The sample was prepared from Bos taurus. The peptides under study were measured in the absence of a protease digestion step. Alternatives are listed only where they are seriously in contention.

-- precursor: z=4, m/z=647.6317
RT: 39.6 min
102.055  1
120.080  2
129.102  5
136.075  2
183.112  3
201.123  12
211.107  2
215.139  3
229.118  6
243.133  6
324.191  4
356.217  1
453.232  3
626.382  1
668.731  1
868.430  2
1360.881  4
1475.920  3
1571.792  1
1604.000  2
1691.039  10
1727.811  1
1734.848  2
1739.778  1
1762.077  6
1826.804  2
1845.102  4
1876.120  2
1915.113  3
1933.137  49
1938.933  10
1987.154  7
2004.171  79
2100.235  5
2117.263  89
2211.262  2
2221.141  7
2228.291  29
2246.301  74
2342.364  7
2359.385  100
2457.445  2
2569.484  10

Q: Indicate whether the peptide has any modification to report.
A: None.

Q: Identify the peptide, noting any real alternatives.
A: EVLELAGNASKDLKVKRITPRHL
Posterior probability: 99%
Next best: none close

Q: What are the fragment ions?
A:
ion	m/z
a1	102.055
a2	201.123
b2-H2O	211.107
int. IT	215.139
b2	229.118
int. LE	243.133
b3-H2O	324.191
int. LEL	356.217
b4-H2O	453.232
y18 3+	668.731
y11	1360.881
y12	1475.920
y13	1604.000
y14	1691.039
y15	1762.077
y16	1876.120
y17-H2O	1915.113
y17	1933.137
y18-NH3	1987.154
y18	2004.171
y19-NH3	2100.235
y19	2117.263
y20-H2O	2228.291
y20	2246.301
y21-NH3	2342.364
y21	2359.385

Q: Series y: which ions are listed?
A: y11, y12, y13, y14, y15, y16, y17, y18, y19, y20 and y21.

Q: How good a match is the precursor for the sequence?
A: The mass error is +0.3 ppm, as the calculated m/z is 647.6315.

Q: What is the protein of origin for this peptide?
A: Histone H2A.Z (H2AZ1, P0C0S4), residues 65 to 87; the same sequence is also encoded elsewhere (other genes: 1).

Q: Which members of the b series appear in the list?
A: b2.